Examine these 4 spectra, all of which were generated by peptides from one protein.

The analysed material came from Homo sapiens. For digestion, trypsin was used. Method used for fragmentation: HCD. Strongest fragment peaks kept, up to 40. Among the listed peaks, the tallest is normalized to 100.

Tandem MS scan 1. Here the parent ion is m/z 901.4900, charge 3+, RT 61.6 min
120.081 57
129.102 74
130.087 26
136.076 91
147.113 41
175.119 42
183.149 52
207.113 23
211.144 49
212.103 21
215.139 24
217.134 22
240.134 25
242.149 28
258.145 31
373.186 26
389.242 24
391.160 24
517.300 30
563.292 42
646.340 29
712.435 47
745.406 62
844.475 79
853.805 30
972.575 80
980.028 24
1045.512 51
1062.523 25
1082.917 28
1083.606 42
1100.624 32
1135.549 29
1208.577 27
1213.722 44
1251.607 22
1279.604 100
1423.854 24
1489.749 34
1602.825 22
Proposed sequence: GSPFQVTRGDYAPILQKVVEQLEK [0.99]
Explained peaks: 1279.604 [b12], 136.076 [imm(Y)], 972.575 [y8], 844.475 [y7], 129.102 [y1-H2O], 745.406 [y6], 120.081 [imm(F)], 183.149 [internal PI-CO], 1045.512 [b10], 211.144 [internal PI], 712.435 [y12++], 1213.722 [y10], 1083.606 [y9-NH3], 147.113 [y1], 1489.749 [b14], 1100.624 [y9], 258.145 [y2-H2O], 517.300 [y4], 646.340 [y5], 242.149 [internal LQ], 1208.577 [b11], 130.087 [y1-NH3], 373.186 [internal PFQ], 389.242 [y3], 1423.854 [y12], 1602.825 [b15], 1251.607 [a12]

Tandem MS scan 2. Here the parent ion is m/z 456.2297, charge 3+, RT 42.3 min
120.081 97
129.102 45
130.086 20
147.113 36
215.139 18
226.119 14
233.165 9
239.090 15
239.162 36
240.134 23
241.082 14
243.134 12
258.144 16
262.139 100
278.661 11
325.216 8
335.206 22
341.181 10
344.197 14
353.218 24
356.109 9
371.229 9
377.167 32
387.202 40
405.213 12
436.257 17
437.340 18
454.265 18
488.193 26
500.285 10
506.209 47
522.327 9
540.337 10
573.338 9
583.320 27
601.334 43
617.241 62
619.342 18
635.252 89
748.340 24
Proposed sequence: EKLTFLEEDDK [0.99]
Explained peaks: 262.139 [y2], 120.081 [imm(F)], 635.252 [y5], 617.241 [y5-H2O], 506.209 [y4], 129.102 [y1-H2O], 601.334 [b5-H2O], 147.113 [y1], 377.167 [y3], 488.193 [y4-H2O], 353.218 [b3-H2O], 748.340 [y6], 240.134 [b2-H2O], 130.086 [y1-NH3], 454.265 [b4-H2O], 619.342 [b5], 215.139 [internal LT], 258.144 [b2], 243.134 [internal LE], 371.229 [b3]

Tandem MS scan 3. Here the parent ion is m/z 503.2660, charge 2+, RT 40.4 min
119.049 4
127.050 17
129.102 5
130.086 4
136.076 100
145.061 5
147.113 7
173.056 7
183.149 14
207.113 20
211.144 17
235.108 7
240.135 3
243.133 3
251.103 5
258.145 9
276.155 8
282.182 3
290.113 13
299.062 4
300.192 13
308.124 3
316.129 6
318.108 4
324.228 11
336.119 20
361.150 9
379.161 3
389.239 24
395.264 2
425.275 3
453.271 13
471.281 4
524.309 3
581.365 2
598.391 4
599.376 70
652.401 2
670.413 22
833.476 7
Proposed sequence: GDYAPILQ[Deamidated]K [0.99]
Explained peaks: 136.076 [imm(Y)], 599.376 [y5], 389.239 [y3], 670.413 [y6], 336.119 [b3], 207.113 [internal YA-CO], 211.144 [internal PI], 183.149 [internal PI-CO], 453.271 [internal PILQ[Deamidated]], 300.192 [y5++], 324.228 [internal PIL], 258.145 [y2-H2O], 276.155 [y2], 235.108 [internal YA], 147.113 [y1], 173.056 [b2], 833.476 [y7], 129.102 [y1-H2O], 145.061 [a2], 130.086 [y1-NH3], 318.108 [b3-H2O], 243.133 [internal LQ[Deamidated]], 282.182 [internal API], 308.124 [a3], 395.264 [internal APIL]

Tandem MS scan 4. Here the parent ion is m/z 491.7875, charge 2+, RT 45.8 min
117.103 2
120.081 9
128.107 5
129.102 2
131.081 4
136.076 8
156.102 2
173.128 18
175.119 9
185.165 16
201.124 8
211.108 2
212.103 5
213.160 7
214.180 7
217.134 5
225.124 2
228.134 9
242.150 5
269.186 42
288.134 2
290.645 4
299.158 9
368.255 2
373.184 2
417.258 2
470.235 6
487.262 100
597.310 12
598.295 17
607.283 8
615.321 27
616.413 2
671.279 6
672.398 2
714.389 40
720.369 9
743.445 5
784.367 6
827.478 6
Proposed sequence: [Acetyl]-LIVQPNTR [0.99]
Explained peaks: 487.262 [y4], 269.186 [b2], 714.389 [y6], 615.321 [y5], 598.295 [y5-NH3], 185.165 [internal IV-CO], 597.310 [y5-H2O], 175.119 [y1], 299.158 [y5-H2O++], 228.134 [internal VQ], 213.160 [internal IV], 470.235 [y4-NH3], 827.478 [y7], 212.103 [internal PN], 128.107 [a1], 373.184 [y3-NH3], 156.102 [b1], 368.255 [b3]

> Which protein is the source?
Dipeptidyl peptidase 3 (DPP3, Q9NY33).

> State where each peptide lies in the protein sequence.
GSPFQVTRGDYAPILQKVVEQLEK (241-264), GDYAPILQK (249-257), EKLTFLEEDDK (422-432), LIVQPNTR (671-678).

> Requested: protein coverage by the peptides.
43 of its 737 residues (6%).